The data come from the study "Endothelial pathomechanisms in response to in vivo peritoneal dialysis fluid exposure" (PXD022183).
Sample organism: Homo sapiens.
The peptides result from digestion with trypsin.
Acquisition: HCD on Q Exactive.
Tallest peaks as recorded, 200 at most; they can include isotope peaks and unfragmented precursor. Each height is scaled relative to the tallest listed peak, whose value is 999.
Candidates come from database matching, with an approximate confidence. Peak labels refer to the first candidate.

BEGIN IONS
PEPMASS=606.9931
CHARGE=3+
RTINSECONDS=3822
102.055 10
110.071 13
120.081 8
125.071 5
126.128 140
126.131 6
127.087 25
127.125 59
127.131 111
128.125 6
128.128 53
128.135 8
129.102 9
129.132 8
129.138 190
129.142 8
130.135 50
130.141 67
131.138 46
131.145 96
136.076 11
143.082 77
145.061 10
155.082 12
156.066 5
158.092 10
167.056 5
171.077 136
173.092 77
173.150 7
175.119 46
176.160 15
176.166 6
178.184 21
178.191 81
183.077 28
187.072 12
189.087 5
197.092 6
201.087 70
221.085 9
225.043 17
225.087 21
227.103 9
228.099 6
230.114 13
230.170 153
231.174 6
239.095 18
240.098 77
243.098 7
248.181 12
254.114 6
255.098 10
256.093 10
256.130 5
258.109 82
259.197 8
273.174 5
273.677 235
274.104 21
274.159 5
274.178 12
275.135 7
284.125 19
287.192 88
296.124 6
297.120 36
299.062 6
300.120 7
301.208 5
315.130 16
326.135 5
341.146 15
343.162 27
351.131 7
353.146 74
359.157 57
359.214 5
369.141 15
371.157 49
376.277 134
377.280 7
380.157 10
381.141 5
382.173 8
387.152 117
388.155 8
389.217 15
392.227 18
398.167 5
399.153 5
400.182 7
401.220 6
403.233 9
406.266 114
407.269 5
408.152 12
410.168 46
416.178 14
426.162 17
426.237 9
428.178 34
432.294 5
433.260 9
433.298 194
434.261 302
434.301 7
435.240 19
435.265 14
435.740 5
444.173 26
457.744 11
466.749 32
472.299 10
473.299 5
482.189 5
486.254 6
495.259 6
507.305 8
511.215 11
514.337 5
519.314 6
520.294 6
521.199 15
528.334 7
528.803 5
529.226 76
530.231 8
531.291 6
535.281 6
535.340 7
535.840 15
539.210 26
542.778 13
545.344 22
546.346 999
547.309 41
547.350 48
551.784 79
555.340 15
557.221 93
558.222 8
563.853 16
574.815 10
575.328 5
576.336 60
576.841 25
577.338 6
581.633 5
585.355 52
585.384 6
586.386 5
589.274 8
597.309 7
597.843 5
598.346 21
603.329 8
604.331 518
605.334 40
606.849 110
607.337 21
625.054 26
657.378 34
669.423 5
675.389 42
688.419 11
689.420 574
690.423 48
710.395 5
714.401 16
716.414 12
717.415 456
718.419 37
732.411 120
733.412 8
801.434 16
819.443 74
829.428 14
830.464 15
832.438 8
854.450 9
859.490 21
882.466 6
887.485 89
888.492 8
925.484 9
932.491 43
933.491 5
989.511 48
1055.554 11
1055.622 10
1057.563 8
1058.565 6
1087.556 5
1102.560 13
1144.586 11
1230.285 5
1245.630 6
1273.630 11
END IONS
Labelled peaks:
mz,ion
546.35,y3
689.42,a5
604.33,b4
717.42,b5
434.26,b2
273.68,y3 2+
433.30,y2
129.14,reporter
230.17,intact tag
126.13,reporter
171.08,internal P[Oxidation]G
376.28,y1
732.41,y5
387.15,internal P[Oxidation]SGE
406.27,a2
127.13,reporter
131.15,reporter
557.22,internal P[Oxidation]GP[Oxidation]SGE
887.49,b7
287.19,b1
258.11,internal GP[Oxidation]S
551.78,y9 2+
240.10,internal GP[Oxidation]S-H2O
143.08,internal P[Oxidation]G-CO
173.09,internal P[Oxidation]S-CO
819.44,y6
201.09,internal P[Oxidation]S
130.14,reporter
576.34,a4
127.13,reporter
128.13,reporter
130.14,reporter
371.16,internal P[Oxidation]GP[Oxidation]S
690.42,a5 isotope
989.51,y8
547.35,y3 isotope
131.14,reporter
932.49,y7
675.39,y4
547.31,b3
605.33,b4 isotope
718.42,b5 isotope
428.18,internal P[Oxidation]GP[Oxidation]SG
657.38,y4-H2O
466.75,y7 2+
183.08,internal P[Oxidation]S-H2O
225.09,internal EP[Oxidation]-H2O
859.49,a7
274.10,internal SGE
284.13,internal P[Oxidation]GP[Oxidation]
714.40,y5-H2O
315.13,internal GP[Oxidation]SG
801.43,y6-H2O
830.46,b6
435.27,b2 isotope
542.78,y9-H2O 2+
1102.56,y9
187.07,internal GE
274.18,y3 2+ isotope
457.74,y7-H2O 2+
1144.59,b10
1273.63,b11
102.06,imm. E
145.06,internal SG
256.09,internal SGE-H2O
128.14,reporter
388.16,internal P[Oxidation]SGE isotope
888.49,b7 isotope
120.08,imm. F
129.13,reporter
558.22,internal P[Oxidation]GP[Oxidation]SGE isotope
733.41,y5 isotope
259.20,a1
129.14,reporter
377.28,y1 isotope
528.33,y3-H2O
300.12,internal GEP[Oxidation]
434.30,y2 isotope
243.10,internal EP[Oxidation]
231.17,intact tag isotope
486.25,y8-H2O 2+
126.13,reporter
1245.63,a11
128.13,reporter
401.22,y6-H2O 2+
495.26,y8 2+
577.34,a4 isotope
519.31,a3
933.49,y7 isotope
407.27,a2 isotope
1087.56,b9
Candidates, best first:
1. [TMT6plex]-GFP[Oxidation]GLP[Oxidation]GP[Oxidation]SGEP[Oxidation]GK[TMT6plex] - very likely
PTMs: a TMT 6/10/11-plex tag on the N-terminus, oxidation on P3, oxidation on P6, oxidation on P8, oxidation on P12 and a TMT 6/10/11-plex tag on K14
Theoretical neutral mass: 1817.9565 Da
Intensity explained: 81%
Measured neutral mass: 1817.957 Da